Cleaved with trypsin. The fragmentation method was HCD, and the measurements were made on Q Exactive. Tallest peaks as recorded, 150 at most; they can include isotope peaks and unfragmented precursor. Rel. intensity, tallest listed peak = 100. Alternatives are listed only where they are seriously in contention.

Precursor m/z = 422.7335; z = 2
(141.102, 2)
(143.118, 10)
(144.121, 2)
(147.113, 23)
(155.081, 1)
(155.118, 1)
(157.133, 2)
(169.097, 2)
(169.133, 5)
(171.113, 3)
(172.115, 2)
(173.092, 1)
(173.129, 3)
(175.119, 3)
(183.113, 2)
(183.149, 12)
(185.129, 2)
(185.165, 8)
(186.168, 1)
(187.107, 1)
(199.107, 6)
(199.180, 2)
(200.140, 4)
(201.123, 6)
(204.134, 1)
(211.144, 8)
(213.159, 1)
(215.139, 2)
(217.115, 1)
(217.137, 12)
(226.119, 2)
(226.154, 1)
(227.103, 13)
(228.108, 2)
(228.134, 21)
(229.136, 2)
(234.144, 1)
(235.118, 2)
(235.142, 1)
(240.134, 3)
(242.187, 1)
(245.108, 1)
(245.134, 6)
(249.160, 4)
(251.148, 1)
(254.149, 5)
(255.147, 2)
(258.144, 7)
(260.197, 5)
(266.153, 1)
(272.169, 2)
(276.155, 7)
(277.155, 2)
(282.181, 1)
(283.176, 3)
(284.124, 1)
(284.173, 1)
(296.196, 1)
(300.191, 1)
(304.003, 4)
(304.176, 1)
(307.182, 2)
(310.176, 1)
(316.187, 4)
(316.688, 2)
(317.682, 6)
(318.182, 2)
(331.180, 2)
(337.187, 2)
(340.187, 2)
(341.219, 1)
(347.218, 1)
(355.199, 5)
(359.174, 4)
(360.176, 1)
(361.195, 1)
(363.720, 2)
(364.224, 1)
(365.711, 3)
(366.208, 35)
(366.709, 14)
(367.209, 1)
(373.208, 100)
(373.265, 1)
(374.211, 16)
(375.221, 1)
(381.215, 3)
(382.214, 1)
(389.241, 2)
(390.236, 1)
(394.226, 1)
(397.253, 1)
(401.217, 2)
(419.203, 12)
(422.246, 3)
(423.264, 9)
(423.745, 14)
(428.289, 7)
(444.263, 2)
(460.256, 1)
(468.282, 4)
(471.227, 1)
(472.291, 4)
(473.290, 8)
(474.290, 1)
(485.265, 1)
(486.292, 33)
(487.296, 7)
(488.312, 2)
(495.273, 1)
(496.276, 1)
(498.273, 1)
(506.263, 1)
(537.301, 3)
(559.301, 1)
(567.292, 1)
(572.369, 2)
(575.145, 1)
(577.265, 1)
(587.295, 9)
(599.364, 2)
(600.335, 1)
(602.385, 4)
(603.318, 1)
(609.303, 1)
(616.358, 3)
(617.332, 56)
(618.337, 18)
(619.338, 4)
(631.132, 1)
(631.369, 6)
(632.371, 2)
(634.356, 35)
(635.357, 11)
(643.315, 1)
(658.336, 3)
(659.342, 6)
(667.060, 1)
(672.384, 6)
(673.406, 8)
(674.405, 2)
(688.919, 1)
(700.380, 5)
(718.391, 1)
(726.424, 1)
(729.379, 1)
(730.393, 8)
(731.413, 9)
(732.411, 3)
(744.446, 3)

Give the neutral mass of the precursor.
That works out to 843.452 Da: (m/z − 1.00728) × 2.

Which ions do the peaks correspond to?
147.113 (y1 +K), 276.155 (y2 +E), 373.208 (y3 +P), 486.292 (y4 +L), 617.332 (y5 +M), 365.711 (y6++ +I), 394.226 (y7++ +G), 228.134 (b3 +GGI), 359.174 (b4 +M), 258.144 (y2-H2O), 355.199 (y3-H2O), 468.282 (y4-H2O), 200.140 (a3), 331.180 (a4), 143.118 (internal GI-CO), 171.113 (internal GI), 183.149 (internal LP-CO), 199.107 (internal PE-CO), 211.144 (internal LP), 217.137 (internal IM-CO), 227.103 (internal PE), 245.134 (internal IM), 340.187 (internal LPE), 471.227 (internal MLPE), 144.121 (internal GI-CO isotope), 228.108 (internal PE isotope), 229.136 (b3 isotope), 360.176 (b4 isotope), 374.211 (y3 isotope), 487.296 (y4 isotope), 618.337 (y5 isotope), 619.338 (y5 2nd isotope)

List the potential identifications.
GGIMLPEK [secure]

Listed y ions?
y1, y2, y3, y4, y5, y6 and y7.

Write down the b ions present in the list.
b3 and b4.

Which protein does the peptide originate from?
10 kDa heat shock protein, mitochondrial (HSPE1, P61603), residues 29 to 36; the same sequence is also encoded elsewhere (other genes: 1).